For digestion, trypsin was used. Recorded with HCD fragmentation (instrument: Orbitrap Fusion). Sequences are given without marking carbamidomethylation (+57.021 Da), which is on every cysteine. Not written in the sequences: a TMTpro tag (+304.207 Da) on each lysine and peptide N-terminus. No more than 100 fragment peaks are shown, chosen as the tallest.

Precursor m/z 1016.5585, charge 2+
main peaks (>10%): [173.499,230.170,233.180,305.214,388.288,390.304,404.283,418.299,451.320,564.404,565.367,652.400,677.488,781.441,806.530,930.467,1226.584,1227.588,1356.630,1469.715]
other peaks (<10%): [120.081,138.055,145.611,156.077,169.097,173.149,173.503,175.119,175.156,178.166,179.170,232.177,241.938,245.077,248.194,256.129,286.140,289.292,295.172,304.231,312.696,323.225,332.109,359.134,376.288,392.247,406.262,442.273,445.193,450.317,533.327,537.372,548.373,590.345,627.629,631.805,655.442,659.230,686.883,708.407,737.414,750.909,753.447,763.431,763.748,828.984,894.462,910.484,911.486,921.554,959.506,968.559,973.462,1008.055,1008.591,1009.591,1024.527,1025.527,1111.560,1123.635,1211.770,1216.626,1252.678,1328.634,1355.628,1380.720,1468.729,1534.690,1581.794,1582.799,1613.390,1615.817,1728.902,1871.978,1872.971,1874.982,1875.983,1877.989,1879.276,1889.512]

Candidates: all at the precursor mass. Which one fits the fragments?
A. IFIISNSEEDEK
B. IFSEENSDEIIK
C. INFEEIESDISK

Option B. b and y ions matched to peaks: 4 for A, 17 for B and 3 for C.

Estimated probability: 0.99
Identified fragments: y1 (451.320), y2 (564.404), y3 (677.488), y4 (806.530), y5 (921.554), y6 (1008.591), y9 (1380.720), b1 (418.299), b2 (565.367), b3 (652.400), b4 (781.441), b5 (910.484), b6 (1024.527), b7 (1111.560), b8 (1226.584), b9 (1355.628), b11 (1581.794), b4-H2O (763.431), a1 (390.304), a2 (537.372), a4 (753.447), prec-NH3++ (1008.055), DE internal (245.077), SDE internal (332.109), SDEI internal (445.193), imm. F (120.081), tag ion (305.214), y6 M+1 (1009.591), b8 M+1 (1227.588), b11 M+1 (1582.799)